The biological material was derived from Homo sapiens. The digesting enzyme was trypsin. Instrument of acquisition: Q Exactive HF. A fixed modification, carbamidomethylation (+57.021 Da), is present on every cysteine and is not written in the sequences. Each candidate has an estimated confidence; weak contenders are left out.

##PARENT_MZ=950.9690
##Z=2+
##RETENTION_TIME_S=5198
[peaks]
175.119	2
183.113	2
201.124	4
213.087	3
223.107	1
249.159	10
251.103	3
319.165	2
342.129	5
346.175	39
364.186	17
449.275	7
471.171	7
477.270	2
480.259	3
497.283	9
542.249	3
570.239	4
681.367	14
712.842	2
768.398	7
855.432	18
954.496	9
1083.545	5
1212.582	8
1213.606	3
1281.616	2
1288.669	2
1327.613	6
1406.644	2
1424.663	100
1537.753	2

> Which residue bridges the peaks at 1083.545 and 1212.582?
With a residue mass of 129.043, glutamate (E) matches the gap of 129.037.

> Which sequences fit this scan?
- ISYIPDEEVSSPSPPQR (0.99)

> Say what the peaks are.
- y1, 175.119
- b2-H2O, 183.113
- b2, 201.124
- internal PD, 213.087
- internal SY-CO, 223.107
- internal SY, 251.103
- internal PDE, 342.129
- b3-H2O, 346.175
- b3, 364.186
- a4, 449.275
- internal PDEE, 471.171
- b4, 477.270
- y4-NH3, 480.259
- y4, 497.283
- internal PDEEV, 570.239
- y6, 681.367
- y13²⁺, 712.842
- y7, 768.398
- y8, 855.432
- y9, 954.496
- y10, 1083.545
- y11, 1212.582
- y12, 1327.613
- y13-H2O, 1406.644
- y13, 1424.663
- y14, 1537.753

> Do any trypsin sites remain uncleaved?
No missed cleavages.

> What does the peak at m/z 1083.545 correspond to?
The ion at m/z 1083.545 is y10, corresponding to the last 10 residues (EVSSPSPPQR), charge 1+.

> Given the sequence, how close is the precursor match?
Theoretical m/z = 950.9680, thus error = +1.1 ppm.